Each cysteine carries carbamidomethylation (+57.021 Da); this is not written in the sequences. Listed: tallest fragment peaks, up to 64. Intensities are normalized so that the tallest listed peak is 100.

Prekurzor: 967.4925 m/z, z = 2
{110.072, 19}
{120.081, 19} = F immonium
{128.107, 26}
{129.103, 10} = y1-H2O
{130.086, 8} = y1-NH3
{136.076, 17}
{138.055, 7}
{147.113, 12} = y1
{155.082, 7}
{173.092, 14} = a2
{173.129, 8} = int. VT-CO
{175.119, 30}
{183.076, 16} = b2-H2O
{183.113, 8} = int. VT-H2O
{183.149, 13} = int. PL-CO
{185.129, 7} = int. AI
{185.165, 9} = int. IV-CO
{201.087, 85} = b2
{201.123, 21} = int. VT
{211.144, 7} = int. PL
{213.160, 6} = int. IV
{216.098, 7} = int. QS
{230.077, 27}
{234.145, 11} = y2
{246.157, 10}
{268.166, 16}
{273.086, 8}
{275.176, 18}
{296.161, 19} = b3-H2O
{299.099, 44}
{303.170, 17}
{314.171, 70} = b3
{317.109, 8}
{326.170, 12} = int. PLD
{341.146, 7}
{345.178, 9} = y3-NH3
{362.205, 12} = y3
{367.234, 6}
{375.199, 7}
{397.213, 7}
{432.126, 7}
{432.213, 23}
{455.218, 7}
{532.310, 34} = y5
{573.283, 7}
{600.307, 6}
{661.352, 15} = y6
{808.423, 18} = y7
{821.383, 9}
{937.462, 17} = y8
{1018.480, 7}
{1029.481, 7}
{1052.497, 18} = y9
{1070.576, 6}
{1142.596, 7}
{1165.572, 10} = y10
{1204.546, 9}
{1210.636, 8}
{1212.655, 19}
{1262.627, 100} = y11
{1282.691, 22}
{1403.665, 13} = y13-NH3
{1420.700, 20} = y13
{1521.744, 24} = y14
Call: EAIVTGTPLDEFEGLQSK
Confidence: 0.99
Molecular formula: C85H136N20O31 | Error: +1.2 ppm | Intensity explained: 61% | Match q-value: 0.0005 | Neutral mass: 1932.970 Da | Stretches of unproven order: E1-A2, G6-T7, G14-L15

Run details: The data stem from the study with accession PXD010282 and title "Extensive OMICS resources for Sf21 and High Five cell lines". Species listed for the study: Spodoptera frugiperda and Trichoplusia ni. Sample conditions: strain: Sf21; material: cells; extract: tryptic peptides, high pH reversed-phase prefractionated; method: MaxQuant Andromeda peak list, HCD FTMS. The protease used was trypsin. The software merged each recognised isotope cluster into one peak at charge 1.